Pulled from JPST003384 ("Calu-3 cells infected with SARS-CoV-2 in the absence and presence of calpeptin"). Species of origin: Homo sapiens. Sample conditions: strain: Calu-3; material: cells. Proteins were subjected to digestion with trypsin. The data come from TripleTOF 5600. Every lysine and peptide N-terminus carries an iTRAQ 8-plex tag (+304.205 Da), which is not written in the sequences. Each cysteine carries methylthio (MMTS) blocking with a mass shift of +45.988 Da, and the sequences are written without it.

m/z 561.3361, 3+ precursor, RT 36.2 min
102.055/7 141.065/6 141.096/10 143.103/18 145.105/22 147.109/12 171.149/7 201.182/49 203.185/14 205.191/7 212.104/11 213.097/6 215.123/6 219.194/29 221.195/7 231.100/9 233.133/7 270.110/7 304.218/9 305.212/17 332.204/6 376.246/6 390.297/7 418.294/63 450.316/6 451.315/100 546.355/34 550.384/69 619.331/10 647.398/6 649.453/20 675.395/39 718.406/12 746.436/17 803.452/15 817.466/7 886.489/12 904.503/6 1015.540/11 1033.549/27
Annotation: y(1) +K 451.315, y(2) +V 550.384, y(3) +V 649.453, b(1) +I 418.294, b(2) +Q 546.355, b(3) +E 675.395, b(4) +A 746.436, b(5) +G 803.452, b(6) +T 904.503, b(7) +E 1033.549, b(6)-H2O 886.489, b(7)-H2O 1015.540, a(1) 390.297, a(3) 647.398, immonium E 102.055, whole tag 305.212
Plausible peptides:
#1 IQEAGTEVVK [0.99]
Formula: C60[13C]14H128N18[15N]2O23
Calculated monoisotopic mass: 1680.9872 Da
Share of listed intensity explained: 61%
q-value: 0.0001
From protein: Malate dehydrogenase, mitochondrial (MDH2, P40926)
Location: 230-239
Species: Homo sapiens
Neutral mass: 1680.986 Da
Order not fixed by the main ion series: none